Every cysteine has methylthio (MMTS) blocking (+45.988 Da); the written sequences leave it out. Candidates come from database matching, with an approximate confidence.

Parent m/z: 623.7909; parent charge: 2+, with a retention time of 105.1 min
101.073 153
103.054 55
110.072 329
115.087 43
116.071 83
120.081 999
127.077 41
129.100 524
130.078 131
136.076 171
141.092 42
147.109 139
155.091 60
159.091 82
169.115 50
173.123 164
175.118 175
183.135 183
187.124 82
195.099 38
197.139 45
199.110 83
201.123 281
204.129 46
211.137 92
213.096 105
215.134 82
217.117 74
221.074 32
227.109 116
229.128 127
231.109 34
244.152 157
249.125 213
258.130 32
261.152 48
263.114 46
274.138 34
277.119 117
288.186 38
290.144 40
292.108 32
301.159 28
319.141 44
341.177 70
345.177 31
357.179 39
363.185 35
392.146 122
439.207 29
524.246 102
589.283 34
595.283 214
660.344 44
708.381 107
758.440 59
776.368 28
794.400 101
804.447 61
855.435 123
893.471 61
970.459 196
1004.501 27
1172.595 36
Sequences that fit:
1) FEDFLAGYER (99%)
PTMs: none; Monoisotopic mass: 1245.5666 Da; Mass error: +0.5 ppm; Cleavages seen: 5 of 9; Neutral mass: 1245.567 Da; Order taken from the database: F1-E2, F4-L5, G7-E9
Assignments:
F immonium 120.08
y5 595.28
a2 249.13
y8 970.46
y1 175.12
Y immonium 136.08
y7 855.44
b3 392.15
b2 277.12
y4 524.25

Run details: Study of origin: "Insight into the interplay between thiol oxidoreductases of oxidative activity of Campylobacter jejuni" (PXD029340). Species: Campylobacter jejuni subsp. jejuni 81116. Sample conditions: strain: 81116; genome: CP000814; material: cells; extract: periplasmic proteins (osmotic shock, TCA precipitation); medium: BHI with 5% fetal bovine serum; time: 16-18 h; setting: microaerobic, 37 °C. Enzymatic digestion was performed using trypsin. The experiment used Q Exactive as its mass spectrometer.